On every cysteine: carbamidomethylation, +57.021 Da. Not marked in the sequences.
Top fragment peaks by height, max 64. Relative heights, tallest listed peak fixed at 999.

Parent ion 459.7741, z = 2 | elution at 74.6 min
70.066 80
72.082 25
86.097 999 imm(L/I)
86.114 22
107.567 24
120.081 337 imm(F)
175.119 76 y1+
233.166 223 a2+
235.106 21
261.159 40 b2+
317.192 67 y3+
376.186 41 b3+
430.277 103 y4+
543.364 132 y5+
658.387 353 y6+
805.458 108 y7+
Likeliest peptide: IFDLLAAR
Reliability: 50%
Lower-ranked matches: IFDILAAR (50%)
Neutral mass: 917.534 Da

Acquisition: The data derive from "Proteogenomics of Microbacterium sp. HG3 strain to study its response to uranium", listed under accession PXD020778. Species sampled: Microbacterium sp. Recorded for this sample: strain: HG3. Enzyme used for proteolysis: trypsin. The mass spectrometer was Q Exactive HF.